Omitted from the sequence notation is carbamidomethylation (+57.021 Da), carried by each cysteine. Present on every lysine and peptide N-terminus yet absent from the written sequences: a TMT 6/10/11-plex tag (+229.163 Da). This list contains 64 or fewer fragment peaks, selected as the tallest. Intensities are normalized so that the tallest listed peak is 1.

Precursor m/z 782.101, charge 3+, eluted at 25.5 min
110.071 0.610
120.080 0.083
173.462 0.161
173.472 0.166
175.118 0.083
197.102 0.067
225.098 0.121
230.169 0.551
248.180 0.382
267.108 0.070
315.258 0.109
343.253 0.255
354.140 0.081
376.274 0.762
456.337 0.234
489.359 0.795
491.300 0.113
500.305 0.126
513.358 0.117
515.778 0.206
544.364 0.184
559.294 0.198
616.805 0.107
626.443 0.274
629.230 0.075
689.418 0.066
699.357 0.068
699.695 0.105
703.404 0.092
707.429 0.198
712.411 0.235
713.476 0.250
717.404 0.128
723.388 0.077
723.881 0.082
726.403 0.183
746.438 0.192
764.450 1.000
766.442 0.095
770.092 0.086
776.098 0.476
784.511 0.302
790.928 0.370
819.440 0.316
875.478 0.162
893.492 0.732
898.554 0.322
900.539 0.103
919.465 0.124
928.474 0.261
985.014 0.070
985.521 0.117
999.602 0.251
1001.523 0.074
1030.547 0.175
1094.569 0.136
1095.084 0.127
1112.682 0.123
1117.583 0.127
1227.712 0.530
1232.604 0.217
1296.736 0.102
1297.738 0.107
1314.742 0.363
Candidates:
#1 LIGLSANTLDSHEGW[Dioxidation]IK (strong)
Mods: dioxidation on W15
Calculated monoisotopic mass: 2343.2840 Da
Matched intensity: 82%
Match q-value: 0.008
Protein match: Putative mitochondrial peroxiredoxin prx1 protein (CTHT_0047710, G0SAT5)
Protein positions: 73-89
Measured neutral mass: 2343.281 Da
Order taken from the database: none
Marked peaks: 764.450 y4 | 489.359 y2 | 376.274 y1 | 893.492 y5 | 110.071 imm. H | 230.169 whole tag | 1227.712 b10 | 776.098 precursor-H2O³⁺ | 790.928 b13²⁺ | 1314.742 b11 | 898.554 b7 | 819.440 b14²⁺ | 784.511 b6 | 626.443 b4 | 928.474 b15²⁺ | 343.253 b1 | 999.602 b8 | 713.476 b5 | 456.337 b2 | 1232.604 y8 | 515.778 y6²⁺ | 559.294 y7²⁺ | 707.429 y3 | 746.438 y4-H2O | 726.403 b12²⁺ | 1030.547 y6 | 875.478 y5-H2O | 717.404 b12-H2O²⁺ | 1117.583 y7 | 919.465 b15-H2O²⁺ | 1112.682 b9 | 225.098 int SH | 513.358 b3 | 985.521 b16²⁺ isotope | 315.258 a1 | 1297.738 b11-H2O isotope | 616.805 y8²⁺ | 1296.736 b11-H2O | 354.140 int SHE | 1001.523 y16²⁺ | 267.108 int HE | 985.014 b16²⁺ | 197.102 int SH-CO | 689.418 y3-H2O

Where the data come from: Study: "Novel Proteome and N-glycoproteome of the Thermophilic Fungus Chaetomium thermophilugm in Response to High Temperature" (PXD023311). In terms of species, the sample is from Thermochaetoides thermophila. Conditions of this sample: strain: CGMCC 3.17990; material: mycelium; medium: CCM medium; time: 3 days growth; temperature: 30, 50 and 55 °C mixed in one TMT set; fraction: 8. Digested with trypsin. The instrument was Q Exactive Plus, and the fragmentation method was HCD.